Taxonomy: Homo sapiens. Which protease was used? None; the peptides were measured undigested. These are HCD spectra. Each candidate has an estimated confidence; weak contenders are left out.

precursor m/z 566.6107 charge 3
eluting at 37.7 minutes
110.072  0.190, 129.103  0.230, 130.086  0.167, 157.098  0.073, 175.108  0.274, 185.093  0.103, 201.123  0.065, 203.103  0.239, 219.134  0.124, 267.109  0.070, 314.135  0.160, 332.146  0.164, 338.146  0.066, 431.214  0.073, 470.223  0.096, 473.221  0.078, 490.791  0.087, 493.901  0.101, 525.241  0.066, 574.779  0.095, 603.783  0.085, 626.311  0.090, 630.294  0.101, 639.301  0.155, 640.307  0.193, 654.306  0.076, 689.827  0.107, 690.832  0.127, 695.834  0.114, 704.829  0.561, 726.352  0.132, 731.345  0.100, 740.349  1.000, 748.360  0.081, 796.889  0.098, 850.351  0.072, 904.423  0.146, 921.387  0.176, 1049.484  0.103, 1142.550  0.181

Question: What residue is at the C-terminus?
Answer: The residue is serine (S).

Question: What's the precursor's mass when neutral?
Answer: 1696.810 Da, the result of (m/z minus 1.00728) times 3.

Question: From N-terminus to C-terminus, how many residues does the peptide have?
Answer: A total of 15 residues.

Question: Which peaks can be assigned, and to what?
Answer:
b(13)²⁺	740.349
b(12)²⁺	704.829
a(2)	175.108
b(2)	203.103
b(11)²⁺	640.307
Imm-H	110.072
b(10)	1142.550
b(3)	332.146
b(3)-H2O	314.135
y(2)	219.134
b(2)-H2O	185.093
b(13)-H2O²⁺	731.345
b(14)²⁺	796.889
y(13)²⁺	748.360
b(4)	431.214
int. HE	267.109
int. HEA	338.146
y(2)-H2O	201.123

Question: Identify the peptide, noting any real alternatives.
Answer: TTEVKSVEMHHEALS (99%)

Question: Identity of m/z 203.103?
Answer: Ion b(2) is the peak at m/z 203.103: the first 2 residues (TT), charge 1+.

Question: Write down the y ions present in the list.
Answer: y2 and y13.

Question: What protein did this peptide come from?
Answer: Elongation factor 1-alpha 1 (EEF1A1, P68104), residues 286 to 300 (other genes whose proteins hold it: 2).

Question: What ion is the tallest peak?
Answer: Ion b(13)²⁺ is the peak at m/z 740.349: the first 13 residues (TTEVKSVEMHHEA), charge 2+.